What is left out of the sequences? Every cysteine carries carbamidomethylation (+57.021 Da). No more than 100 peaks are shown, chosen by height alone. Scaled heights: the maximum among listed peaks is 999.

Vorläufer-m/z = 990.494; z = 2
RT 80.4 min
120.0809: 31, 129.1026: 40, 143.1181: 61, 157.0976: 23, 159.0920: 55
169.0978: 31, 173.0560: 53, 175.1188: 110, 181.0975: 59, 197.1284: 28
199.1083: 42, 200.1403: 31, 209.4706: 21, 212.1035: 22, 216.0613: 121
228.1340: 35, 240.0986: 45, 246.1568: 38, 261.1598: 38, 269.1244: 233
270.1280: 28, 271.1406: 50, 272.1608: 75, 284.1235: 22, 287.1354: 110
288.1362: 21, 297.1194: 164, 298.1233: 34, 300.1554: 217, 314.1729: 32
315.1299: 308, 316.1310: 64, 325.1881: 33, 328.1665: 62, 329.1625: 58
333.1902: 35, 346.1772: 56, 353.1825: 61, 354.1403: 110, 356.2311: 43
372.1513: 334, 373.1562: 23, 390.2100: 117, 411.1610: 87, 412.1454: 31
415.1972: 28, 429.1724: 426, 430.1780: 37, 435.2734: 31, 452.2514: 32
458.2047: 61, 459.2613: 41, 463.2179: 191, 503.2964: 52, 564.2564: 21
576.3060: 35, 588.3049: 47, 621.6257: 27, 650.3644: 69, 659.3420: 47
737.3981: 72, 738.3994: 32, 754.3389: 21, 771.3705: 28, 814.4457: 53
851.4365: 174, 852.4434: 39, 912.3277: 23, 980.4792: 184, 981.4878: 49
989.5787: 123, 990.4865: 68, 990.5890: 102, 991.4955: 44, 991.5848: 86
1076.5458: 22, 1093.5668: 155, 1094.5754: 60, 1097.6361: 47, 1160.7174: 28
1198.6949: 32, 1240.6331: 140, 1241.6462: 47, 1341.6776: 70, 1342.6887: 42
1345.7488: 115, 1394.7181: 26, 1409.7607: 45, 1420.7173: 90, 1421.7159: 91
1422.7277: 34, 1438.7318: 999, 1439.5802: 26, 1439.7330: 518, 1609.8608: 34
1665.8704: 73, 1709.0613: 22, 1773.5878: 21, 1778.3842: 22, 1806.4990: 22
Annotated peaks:
- 175.1188: y1+ +R
- 246.1568: y2+ +A
- 333.1902: y3+ +S
- 390.2100: y4+ +G
- 503.2964: y5+ +I
- 650.3644: y6+ +F
- 737.3981: y7+ +S
- 851.4365: y8+ +N
- 980.4792: y9+ +E
- 1093.5668: y10+ +L
- 1240.6331: y11+ +F
- 1341.6776: y12+ +T
- 1438.7318: y13+ +P
- 1665.8704: y16+ +GGL
- 216.0613: b2+ +[+43.0058]-DG
- 315.1299: b3+ +V
- 372.1513: b4+ +G
- 429.1724: b5+ +G
- 1076.5458: y10-NH3+
- 1420.7173: y13-H2O+
- 1421.7159: y13-NH3+
- 297.1194: b3-H2O+
- 354.1403: b4-H2O+
- 411.1610: b5-H2O+
- 287.1354: a3+
- 129.1026: internal GV-CO
- 157.0976: internal GV
- 181.0975: internal PT-H2O
- 199.1083: internal PT
- 228.1340: internal GGL
- 261.1598: internal FL
- 271.1406: internal GVGG
- 325.1881: internal GGLP
- 328.1665: internal PTF-H2O
- 346.1772: internal PTF
- 459.2613: internal LPTF
- 588.3049: internal PTFLE
- 120.0809: imm(F)
- 288.1362: a3+ isotope
- 298.1233: b3-H2O+ isotope
- 316.1310: b3+ isotope
- 373.1562: b4+ isotope
- 430.1780: b5+ isotope
- 738.3994: y7+ isotope
- 852.4434: y8+ isotope
- 981.4878: y9+ isotope
- 1094.5754: y10+ isotope
- 1241.6462: y11+ isotope
- 1342.6887: y12+ isotope
- 1422.7277: y13-NH3+ isotope
- 1439.7330: y13+ isotope
First choice: [+43.0058]-DGVGGLPTFLENSFIGSAR
Confidence: 0.99
Modified residues: carbamylation on the N-terminus
Molecular formula: C87H134N24O29
Theoretical neutral mass: 1978.9749 Da
Bond coverage: 17 of 18
Protein: U8 snoRNA-decapping enzyme (NUDT16, Q96DE0)
Position in protein: 150-168

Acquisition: Taxon: Homo sapiens. Conditions of this sample: clinical group: histologically normal; time: adult; material: monocytes; extract: basic reversed-phase peptide fractionation; method: basic reversed-phase fractionation, LTQ Orbitrap Elite; fraction: 04. Digestion protease: trypsin. Precursors were fragmented using HCD.